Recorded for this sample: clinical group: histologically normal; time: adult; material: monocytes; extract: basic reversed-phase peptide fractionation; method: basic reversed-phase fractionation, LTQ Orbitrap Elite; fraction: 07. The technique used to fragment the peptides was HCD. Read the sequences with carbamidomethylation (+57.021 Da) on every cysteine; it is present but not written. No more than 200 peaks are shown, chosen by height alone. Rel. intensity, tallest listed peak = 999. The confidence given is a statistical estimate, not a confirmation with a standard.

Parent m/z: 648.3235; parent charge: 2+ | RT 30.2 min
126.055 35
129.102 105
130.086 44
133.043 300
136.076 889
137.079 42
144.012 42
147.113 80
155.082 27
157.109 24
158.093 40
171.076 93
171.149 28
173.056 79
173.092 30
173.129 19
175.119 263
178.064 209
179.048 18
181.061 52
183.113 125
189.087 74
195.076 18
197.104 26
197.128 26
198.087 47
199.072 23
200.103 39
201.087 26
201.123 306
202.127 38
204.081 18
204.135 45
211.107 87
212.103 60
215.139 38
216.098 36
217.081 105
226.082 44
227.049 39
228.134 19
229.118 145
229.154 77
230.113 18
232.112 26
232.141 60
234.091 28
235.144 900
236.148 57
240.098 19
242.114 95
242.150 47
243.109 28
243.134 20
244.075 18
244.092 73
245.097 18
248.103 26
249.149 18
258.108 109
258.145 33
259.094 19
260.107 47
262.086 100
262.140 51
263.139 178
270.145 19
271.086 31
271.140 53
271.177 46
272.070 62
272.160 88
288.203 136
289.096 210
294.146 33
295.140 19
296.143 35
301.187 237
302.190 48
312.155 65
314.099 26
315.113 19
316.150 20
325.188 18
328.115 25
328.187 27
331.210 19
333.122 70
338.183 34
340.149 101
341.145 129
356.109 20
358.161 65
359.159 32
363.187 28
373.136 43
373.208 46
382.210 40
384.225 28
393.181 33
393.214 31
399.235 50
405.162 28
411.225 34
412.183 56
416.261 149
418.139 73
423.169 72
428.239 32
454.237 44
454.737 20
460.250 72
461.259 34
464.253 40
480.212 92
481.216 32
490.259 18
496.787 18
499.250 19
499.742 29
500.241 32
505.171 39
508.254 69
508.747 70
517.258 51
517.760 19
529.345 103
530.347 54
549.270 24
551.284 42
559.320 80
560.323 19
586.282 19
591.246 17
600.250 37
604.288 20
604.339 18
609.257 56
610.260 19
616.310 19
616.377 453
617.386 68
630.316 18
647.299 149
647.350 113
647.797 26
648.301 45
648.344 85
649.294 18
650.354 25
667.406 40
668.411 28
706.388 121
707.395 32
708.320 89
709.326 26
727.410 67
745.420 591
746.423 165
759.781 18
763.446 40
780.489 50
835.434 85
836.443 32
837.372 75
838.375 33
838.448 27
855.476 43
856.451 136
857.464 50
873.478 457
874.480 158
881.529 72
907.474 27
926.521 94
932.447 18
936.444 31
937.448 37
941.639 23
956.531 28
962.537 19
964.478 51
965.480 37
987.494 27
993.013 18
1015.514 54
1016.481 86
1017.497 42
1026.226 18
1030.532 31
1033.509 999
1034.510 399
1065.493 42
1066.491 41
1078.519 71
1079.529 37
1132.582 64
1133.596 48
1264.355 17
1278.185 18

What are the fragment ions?
y1 175.119
y2 288.203
y3 416.261
y4 529.345
y5 616.377
y6 745.420
y7 873.478
y8 1033.509
y8++ 517.258
y9 1132.582
b2 263.139
b3 423.169
y1-H2O 157.109
y1-NH3 158.093
y2-NH3 271.177
y3-NH3 399.235
y6-H2O 727.410
y7-H2O 855.476
y7-NH3 856.451
y7-H2O++ 428.239
y8-NH3 1016.481
y8-H2O++ 508.254
y8-NH3++ 508.747
b3-H2O 405.162
a2 235.144
SL-CO internal 173.129
SL-H2O internal 183.113
ES-CO internal 189.087
ES-H2O internal 199.072
SL internal 201.123
ES internal 217.081
QE-CO internal 230.113
VC-CO internal 232.112
QE-H2O internal 240.098
LQ internal 242.150
QE internal 258.108
VC internal 260.107
CQ internal 289.096
CQE internal 418.139
CQES internal 505.171
imm C(cam) 133.043
imm Y 136.076
imm Y M+1 137.079
SL internal M+1 202.127
a2 M+1 236.148
y8++ M+1 517.760
y4 M+1 530.347
y5 M+1 617.386
y6 M+1 746.423
y7 M+1 874.480
y8 M+1 1034.510

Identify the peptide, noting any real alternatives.
YVCQESLQLR (0.99)

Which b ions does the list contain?
b2 and b3.

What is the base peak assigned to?
That's y8 at m/z 1033.509, in other words the last 8 residues (CQESLQLR), charge 1+.